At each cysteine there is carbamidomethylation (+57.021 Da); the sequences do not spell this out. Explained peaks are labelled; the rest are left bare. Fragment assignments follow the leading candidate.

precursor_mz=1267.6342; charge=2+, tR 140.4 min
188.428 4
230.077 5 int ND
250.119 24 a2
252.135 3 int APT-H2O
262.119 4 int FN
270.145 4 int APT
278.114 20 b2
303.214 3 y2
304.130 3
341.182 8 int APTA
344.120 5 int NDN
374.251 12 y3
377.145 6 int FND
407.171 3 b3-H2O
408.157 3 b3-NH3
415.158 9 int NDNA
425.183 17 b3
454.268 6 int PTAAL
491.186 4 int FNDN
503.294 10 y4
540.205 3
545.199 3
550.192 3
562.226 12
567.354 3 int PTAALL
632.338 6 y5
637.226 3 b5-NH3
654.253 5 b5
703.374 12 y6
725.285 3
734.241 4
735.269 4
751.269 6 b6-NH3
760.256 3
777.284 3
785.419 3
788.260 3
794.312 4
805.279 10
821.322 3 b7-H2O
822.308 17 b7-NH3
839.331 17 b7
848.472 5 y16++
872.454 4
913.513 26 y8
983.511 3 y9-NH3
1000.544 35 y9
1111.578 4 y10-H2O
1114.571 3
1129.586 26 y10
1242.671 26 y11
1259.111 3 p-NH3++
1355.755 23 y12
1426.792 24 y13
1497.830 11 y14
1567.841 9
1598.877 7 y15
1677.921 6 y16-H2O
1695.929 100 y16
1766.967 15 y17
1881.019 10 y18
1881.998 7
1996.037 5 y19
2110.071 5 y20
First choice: NYFNDNAPTAALLESPIAEEARK
Estimated probability: 0.99
Elemental formula: C111H172N30O38; Monoisotopic mass: 2533.2449 Da; Precursor error: +3.5 ppm; Matched intensity: 86%; Backbone bonds with an ion: 19 of 22; Protein's organism: Caenorhabditis elegans; Order not fixed by the main ion series: N1-Y2, P16-I17, R22-K23

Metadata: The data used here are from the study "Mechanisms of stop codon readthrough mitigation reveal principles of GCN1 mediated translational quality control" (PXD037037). Species in the dataset: Caenorhabditis elegans and Homo sapiens. Digested with trypsin. Spectra from Q Exactive HF, fragmentation method HCD.